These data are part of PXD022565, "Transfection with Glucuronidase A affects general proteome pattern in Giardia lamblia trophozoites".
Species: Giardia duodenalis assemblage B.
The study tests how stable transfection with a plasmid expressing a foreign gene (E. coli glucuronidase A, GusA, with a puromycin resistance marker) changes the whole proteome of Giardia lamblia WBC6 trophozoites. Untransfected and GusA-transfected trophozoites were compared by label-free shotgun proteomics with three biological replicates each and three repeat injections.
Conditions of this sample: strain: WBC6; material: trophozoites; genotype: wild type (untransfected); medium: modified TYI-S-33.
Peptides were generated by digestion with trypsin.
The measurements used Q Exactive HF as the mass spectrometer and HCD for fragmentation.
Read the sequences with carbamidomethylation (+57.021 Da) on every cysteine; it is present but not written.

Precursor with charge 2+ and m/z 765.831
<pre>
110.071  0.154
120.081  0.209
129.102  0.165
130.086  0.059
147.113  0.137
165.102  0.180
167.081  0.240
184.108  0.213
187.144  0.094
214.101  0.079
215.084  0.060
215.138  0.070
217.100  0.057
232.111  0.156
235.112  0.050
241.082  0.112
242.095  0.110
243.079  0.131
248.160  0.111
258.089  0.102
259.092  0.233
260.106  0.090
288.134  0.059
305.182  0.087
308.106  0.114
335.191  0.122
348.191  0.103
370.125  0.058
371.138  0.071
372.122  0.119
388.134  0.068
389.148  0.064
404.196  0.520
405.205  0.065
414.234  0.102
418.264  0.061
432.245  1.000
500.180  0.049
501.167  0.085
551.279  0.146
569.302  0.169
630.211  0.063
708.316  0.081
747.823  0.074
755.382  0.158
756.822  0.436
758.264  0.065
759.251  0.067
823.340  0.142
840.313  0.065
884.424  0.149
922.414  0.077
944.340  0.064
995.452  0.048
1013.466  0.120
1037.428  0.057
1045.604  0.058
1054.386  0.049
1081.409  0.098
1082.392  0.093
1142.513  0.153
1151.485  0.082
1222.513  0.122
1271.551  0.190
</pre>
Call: QMEEEEWHPSTK (99%)
Molecular formula: C65H95N17O24S
Intensity explained: 60%
Bond coverage: 10 of 11
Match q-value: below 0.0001
Residues the ladder does not order: Q1-M2
Peak labels:
<pre>
110.071  0.154 Imm-H
120.081  0.209 ?
129.102  0.165 y1-H2O
130.086  0.059 y1-NH3
147.113  0.137 y1
165.102  0.180 ?
167.081  0.240 ?
184.108  0.213 ?
187.144  0.094 ?
214.101  0.079 ?
215.084  0.060 ?
215.138  0.070 ?
217.100  0.057 ?
232.111  0.156 a2
235.112  0.050 ?
241.082  0.112 int. EE-H2O
242.095  0.110 b2-H2O
243.079  0.131 b2-NH3
248.160  0.111 y2
258.089  0.102 ?
259.092  0.233 int. EE
260.106  0.090 b2
288.134  0.059 ?
305.182  0.087 ?
308.106  0.114 ?
335.191  0.122 y3
348.191  0.103 ?
370.125  0.058 int. EEE-H2O
371.138  0.071 b3-H2O
372.122  0.119 b3-NH3
388.134  0.068 int. EEE
389.148  0.064 b3
404.196  0.520 ?
405.205  0.065 ?
414.234  0.102 y4-H2O
418.264  0.061 ?
432.245  1.000 y4
500.180  0.049 b4-H2O
501.167  0.085 b4-NH3
551.279  0.146 ?
569.302  0.169 y5
630.211  0.063 b5-NH3
708.316  0.081 ?
747.823  0.074 ?
755.382  0.158 y6
756.822  0.436 p-H2O++
758.264  0.065 b6-H2O
759.251  0.067 b6-NH3
823.340  0.142 ?
840.313  0.065 ?
884.424  0.149 y7
922.414  0.077 ?
944.340  0.064 b7-H2O
995.452  0.048 y8-H2O
1013.466  0.120 y8
1037.428  0.057 ?
1045.604  0.058 ?
1054.386  0.049 ?
1081.409  0.098 b8-H2O
1082.392  0.093 b8-NH3
1142.513  0.153 y9
1151.485  0.082 ?
1222.513  0.122 ?
1271.551  0.190 y10
</pre>
Probably co-isolated: FCANDVDTSDETR/2 at m/z 765.31, with 308.106 b2, 405.205 y3, 708.316 y6, 823.340 y7, 922.414 y8, 1151.485 y10, 1222.513 y11